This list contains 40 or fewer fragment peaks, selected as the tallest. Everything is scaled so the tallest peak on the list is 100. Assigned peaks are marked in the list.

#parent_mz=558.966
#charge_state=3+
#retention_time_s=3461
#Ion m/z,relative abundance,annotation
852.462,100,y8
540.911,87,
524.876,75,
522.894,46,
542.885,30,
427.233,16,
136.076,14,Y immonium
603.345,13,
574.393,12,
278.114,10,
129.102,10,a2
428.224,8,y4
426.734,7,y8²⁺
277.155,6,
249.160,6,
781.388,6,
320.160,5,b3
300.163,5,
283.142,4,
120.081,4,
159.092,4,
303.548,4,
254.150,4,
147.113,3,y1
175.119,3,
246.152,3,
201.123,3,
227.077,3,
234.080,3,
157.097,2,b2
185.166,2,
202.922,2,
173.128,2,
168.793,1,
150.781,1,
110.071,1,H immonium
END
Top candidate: GVYLYNLPEVVSGHK [0.90]
Molecular formula: C78H119N19O22
From protein: Saccharopine dehydrogenase NADP binding domain-containing protein (CHLRE_16g666050v5, A8JF72)
Location: 277-291
Taxon: Chlamydomonas reinhardtii
Precursor neutral mass: 1673.876 Da
Order taken from the database: G1-V2, L4-L7, P8-V11, S12-H14

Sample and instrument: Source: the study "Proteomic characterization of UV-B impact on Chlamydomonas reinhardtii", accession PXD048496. Organism of origin: Chlamydomonas reinhardtii. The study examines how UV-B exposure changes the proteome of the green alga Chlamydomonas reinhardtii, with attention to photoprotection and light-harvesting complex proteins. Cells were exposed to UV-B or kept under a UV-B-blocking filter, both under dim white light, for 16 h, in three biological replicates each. Recorded for this sample: material: cells, membrane-enriched pellet; treatment: UV-B; time: 16 h; medium: High Salt Medium. Proteolysis: trypsin. Instrument | Q Exactive HF.